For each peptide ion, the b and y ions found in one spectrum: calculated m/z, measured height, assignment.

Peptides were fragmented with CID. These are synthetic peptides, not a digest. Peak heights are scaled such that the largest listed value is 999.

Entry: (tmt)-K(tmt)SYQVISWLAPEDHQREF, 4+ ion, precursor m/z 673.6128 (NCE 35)
239.45 20 y(5)+++
294.22 90 b(1)++
295.13 40 y(2)+
358.68 60 y(5)++
414.54 10 y(10)+++
416.19 90 y(6)++
419.27 30 b(3)++
451.23 80 y(3)+
480.71 30 y(7)++
483.29 190 b(4)++
505.57 10 y(12)+++
529.24 999 y(8)++
532.83 270 b(5)++
543.27 30 y(13)+++
564.76 170 y(9)++
576.29 70 y(14)+++
579.29 140 y(4)+
587.43 130 b(1)+
589.37 859 b(6)++
618.98 200 y(15)+++
621.30 90 y(10)++
632.89 669 b(7)++
705.05 50 b(14)+++
714.34 40 y(11)++
716.35 559 y(5)+
725.93 669 b(8)++
747.74 220 b(15)+++
757.85 50 y(12)++
782.47 799 b(9)++
799.77 30 b(16)+++
814.40 50 y(13)++
817.99 919 b(10)++
831.37 160 y(6)+
837.52 20 b(3)+
842.79 90 b(17)+++
863.93 20 y(14)++
927.96 50 y(15)++
931.03 400 b(12)++
960.42 50 y(7)+
965.58 10 b(4)+
988.55 120 b(13)++
1057.47 559 y(8)+
1064.65 20 b(5)+
1121.11 110 b(15)++
1128.51 120 y(9)+
1177.73 10 b(6)+
1241.59 10 y(10)+

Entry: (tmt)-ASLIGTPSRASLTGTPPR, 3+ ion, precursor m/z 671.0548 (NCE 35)
301.21 125 b(1)+
369.22 219 y(3)+
388.24 156 b(2)+
470.27 62 y(4)+
501.32 312 b(3)+
527.29 156 y(5)+
528.30 62 y(10)++
556.83 250 b(9)++
592.35 31 b(10)++
614.41 375 b(4)+
620.34 187 y(12)++
628.34 219 y(6)+
635.87 219 b(11)++
692.41 94 b(12)++
699.38 250 y(14)++
741.43 94 y(7)+
742.94 62 b(13)++
755.92 156 y(15)++
771.45 219 b(14)++
772.48 468 b(6)+
812.46 343 y(16)++
821.97 999 b(15)++
828.46 187 y(8)+
855.98 219 y(17)++
869.53 31 b(7)+
870.50 62 b(16)++
899.49 281 y(9)+
919.02 156 b(17)++

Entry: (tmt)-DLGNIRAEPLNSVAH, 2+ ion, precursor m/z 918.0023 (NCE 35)
345.20 120 b(1)+
413.21 30 y(4)+
458.28 20 b(2)+
515.30 20 b(3)+
527.26 40 y(5)+
549.81 10 b(8)++
603.83 20 y(11)++
629.35 40 b(4)+
640.34 20 y(6)+
654.88 60 b(10)++
660.85 40 y(12)++
689.37 20 y(13)++
737.39 150 y(7)+
742.43 70 b(5)+
745.91 320 y(14)++
755.41 250 b(12)++
804.95 320 b(13)++
840.47 999 b(14)++
866.44 50 y(8)+
898.53 130 b(6)+
937.47 10 y(9)+
969.57 60 b(7)+
1093.57 30 y(10)+
1098.61 270 b(8)+
1195.66 10 b(9)+
1206.66 20 y(11)+
1308.75 30 b(10)+
1320.70 20 y(12)+
1377.72 30 y(13)+
1422.79 60 b(11)+
1490.81 170 y(14)+
1509.82 20 b(12)+
1608.89 50 b(13)+
1679.93 230 b(14)+

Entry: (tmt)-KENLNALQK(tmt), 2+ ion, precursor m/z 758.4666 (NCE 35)
344.73 20 y(4)++
358.27 20 b(1)+
376.28 960 y(1)+
414.74 78 b(5)++
450.26 59 b(6)++
458.29 39 y(6)++
487.31 901 b(2)+
504.33 685 y(2)+
506.80 78 b(7)++
515.32 39 y(7)++
570.83 98 b(8)++
579.84 118 y(8)++
601.35 509 b(3)+
617.42 509 y(3)+
688.46 529 y(4)+
714.43 999 b(4)+
802.50 431 y(5)+
828.48 470 b(5)+
899.51 509 b(6)+
915.58 313 y(6)+
1012.60 803 b(7)+
1029.63 862 y(7)+
1140.66 803 b(8)+
1158.67 333 y(8)+

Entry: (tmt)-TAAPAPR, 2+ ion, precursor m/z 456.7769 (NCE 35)
175.12 190 y(1)+
220.63 10 y(4)++
256.15 40 y(5)++
272.17 110 y(2)+
291.67 10 y(6)++
331.22 170 b(1)+
343.21 60 y(3)+
402.26 200 b(2)+
440.26 370 y(4)+
473.29 400 b(3)+
511.30 140 y(5)+
570.34 90 b(4)+
582.34 310 y(6)+
641.38 999 b(5)+
738.43 90 b(6)+

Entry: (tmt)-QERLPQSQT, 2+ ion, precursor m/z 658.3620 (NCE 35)
248.12 29 y(2)+
358.23 116 b(1)+
415.23 14 y(7)++
427.26 43 b(5)++
463.21 29 y(4)+
487.27 174 b(2)+
491.29 101 b(6)++
534.80 217 b(7)++
560.27 261 y(5)+
598.83 999 b(8)++
643.37 246 b(3)+
673.35 58 y(6)+
756.46 203 b(4)+
829.45 145 y(7)+
853.51 14 b(5)+
958.50 116 y(8)+
981.57 87 b(6)+
1068.60 87 b(7)+